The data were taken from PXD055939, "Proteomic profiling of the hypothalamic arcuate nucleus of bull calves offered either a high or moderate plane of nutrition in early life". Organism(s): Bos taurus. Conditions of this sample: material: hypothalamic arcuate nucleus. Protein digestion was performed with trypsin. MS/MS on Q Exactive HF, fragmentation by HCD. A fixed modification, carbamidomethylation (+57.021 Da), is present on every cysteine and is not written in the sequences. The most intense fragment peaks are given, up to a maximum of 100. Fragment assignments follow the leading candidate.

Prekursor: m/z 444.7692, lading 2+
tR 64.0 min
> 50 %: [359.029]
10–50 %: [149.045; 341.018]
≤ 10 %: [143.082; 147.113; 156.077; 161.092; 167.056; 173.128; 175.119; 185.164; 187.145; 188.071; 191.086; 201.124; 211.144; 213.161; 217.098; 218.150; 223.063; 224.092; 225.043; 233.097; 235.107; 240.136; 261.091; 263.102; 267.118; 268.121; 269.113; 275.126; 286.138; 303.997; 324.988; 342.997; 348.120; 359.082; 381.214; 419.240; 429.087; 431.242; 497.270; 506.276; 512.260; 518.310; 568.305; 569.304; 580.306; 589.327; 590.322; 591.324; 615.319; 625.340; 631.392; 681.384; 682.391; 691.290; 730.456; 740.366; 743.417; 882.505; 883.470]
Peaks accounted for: 175.119: y1+, 419.240: y3+, 518.310: y4+, 631.392: y5+, 730.456: y6+, 240.136: b3-H2O+
Likeliest peptide: GTVIVPFR
Match confidence: highly likely, 90%
Modified residues: none | Precursor error: +1.1 ppm | Share of listed intensity explained: 8% | Organism: Bos taurus | Precursor neutral mass: 887.524 Da | Order taken from the database: G1-T2, P6-F7